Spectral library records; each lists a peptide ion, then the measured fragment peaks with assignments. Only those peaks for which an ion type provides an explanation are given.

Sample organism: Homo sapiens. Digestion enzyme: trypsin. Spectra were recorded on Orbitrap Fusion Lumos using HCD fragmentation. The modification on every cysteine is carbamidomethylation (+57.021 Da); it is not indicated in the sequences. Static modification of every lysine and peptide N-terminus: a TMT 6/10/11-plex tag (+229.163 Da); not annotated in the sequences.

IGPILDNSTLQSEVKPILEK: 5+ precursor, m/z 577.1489
171.077:3 = int ST-H2O
183.149:18 = int PI-CO
187.143:4 = int TL-CO
189.086:3 = int ST
199.072:4 = int SE-H2O
201.123:7 = int LD-CO
202.082:3 = int NS
211.144:8 = int PI
215.139:3 = int TL
216.097:3 = int QS
217.082:4 = int SE
229.118:11 = int LD
230.077:7 = int DN
230.170:49 = whole tag
242.150:6 = int LQ
243.134:3 = int LE
315.260:4 = a1+
343.160:6 = int LDN
343.255:9 = b1+
376.277:38 = y1+
400.277:84 = b2+
414.774:12 = y5++
457.335:10 = int VK
487.308:5 = y2-H2O+
497.330:8 = b3+
505.320:37 = y2+
582.419:28 = a4+
586.375:9 = int EVK
593.403:37 = y6++
610.414:100 = b4+
618.404:44 = y3+
642.939:29 = y7++
673.409:30 = int SEVK
707.460:13 = y8++
723.498:19 = b5+
731.488:9 = y4+
741.973:3 = y9-H2O++
750.976:51 = y9++
806.000:7 = y10-H2O++
806.492:8 = y10-NH3++
815.005:25 = y10++
828.541:67 = y5+
838.526:24 = b6+
871.549:9 = y11++
922.072:5 = y12++
952.569:7 = b7+
1021.590:3 = b8-H2O+
1122.637:7 = b9-H2O+
1140.654:4 = b9+
Probability: 99%

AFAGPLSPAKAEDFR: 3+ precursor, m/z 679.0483
120.080:16 = immonium F
158.092:9 = y1-NH3+
175.118:35 = y1+
230.170:82 = whole tag
273.213:6 = a1+
301.207:15 = b1+
305.161:9 = y2-NH3+
322.187:100 = y2+
420.281:6 = a2+
448.277:14 = b2+
519.311:12 = b3+
576.335:36 = b4+
581.827:9 = y8++
625.344:5 = y9++
673.054:7 = precursor-H2O+++
699.936:8 = b10++
730.413:7 = y11++
758.915:7 = y12++
759.420:7 = y12++ 13C
786.471:7 = b6+
794.430:7 = y13++
841.463:6 = int PAKAED
857.482:64 = b13++
867.971:10 = y14++
873.499:10 = b7+
931.011:7 = b14++
1145.609:5 = y8-NH3+
1162.638:9 = y8+
1249.688:5 = y9+
Probability: 99%

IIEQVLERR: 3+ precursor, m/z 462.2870
112.087:5 = immonium R-NH3
158.093:7 = y1-NH3+
166.114:33 = y2++
175.119:59 = y1+
230.170:100 = whole tag
314.194:7 = y2-NH3+
315.260:12 = a1+
331.219:35 = y2+
343.255:33 = b1+
392.229:9 = y6-NH3++
400.742:14 = y6++
428.345:4 = a2+
443.236:17 = y3-NH3+
456.340:35 = b2+
456.616:10 = precursor-NH3+++
460.266:6 = y3+
465.260:5 = y7++
521.804:14 = y8++
556.322:31 = y4-NH3+
573.348:11 = y4+
585.382:51 = b3+
655.390:14 = y5-NH3+
672.417:4 = y5+
685.443:4 = a4+
713.441:37 = b4+
783.449:7 = y6-NH3+
800.477:5 = y6+
812.508:12 = b5+
912.498:9 = y7-NH3+
929.527:4 = y7+
1025.574:6 = y8-NH3+
1054.637:7 = b7+
Probability: 99%